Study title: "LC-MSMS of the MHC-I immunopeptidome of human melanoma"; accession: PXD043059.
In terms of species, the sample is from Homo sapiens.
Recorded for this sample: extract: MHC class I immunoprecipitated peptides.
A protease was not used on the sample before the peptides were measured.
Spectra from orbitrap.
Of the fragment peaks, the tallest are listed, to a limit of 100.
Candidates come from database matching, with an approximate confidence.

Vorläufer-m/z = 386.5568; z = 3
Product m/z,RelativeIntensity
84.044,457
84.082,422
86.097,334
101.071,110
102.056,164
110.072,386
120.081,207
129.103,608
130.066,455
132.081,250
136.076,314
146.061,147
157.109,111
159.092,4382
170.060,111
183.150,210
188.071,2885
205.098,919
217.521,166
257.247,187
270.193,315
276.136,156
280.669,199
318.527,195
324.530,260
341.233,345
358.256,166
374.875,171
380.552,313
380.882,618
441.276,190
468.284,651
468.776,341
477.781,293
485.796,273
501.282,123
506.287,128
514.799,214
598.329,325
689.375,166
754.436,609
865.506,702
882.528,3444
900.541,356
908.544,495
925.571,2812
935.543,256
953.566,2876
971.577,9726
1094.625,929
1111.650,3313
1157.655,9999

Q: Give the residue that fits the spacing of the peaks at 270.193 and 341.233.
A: With a residue mass of 71.037, alanine (A) matches the gap of 71.040.

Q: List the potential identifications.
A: RLAQERKAW
How sure: near certain

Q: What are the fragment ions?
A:
imm E-H2O: 84.044
imm K-NH3: 84.082
imm L/I: 86.097
imm Q: 101.071
imm E: 102.056
imm W: 159.092
y1: 205.098
b2: 270.193
y2: 276.136
y4²⁺: 280.669
b3: 341.233
prec-H2O³⁺: 380.552
prec-NH3³⁺: 380.882
b8-H2O²⁺: 468.284
b8-NH3²⁺: 468.776
y8²⁺: 501.282
b5: 598.329
y5: 689.375
b6: 754.436
b7-NH3: 865.506
b7: 882.528
a8: 925.571
b8: 953.566
prec: 1157.655

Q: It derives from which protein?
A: SUMO-conjugating enzyme UBC9 (UBE2I, P63279), residues 8 to 16.

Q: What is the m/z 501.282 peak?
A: m/z: 501.282 | Ion: y8²⁺ | Description: the last 8 residues (LAQERKAW), charge 2+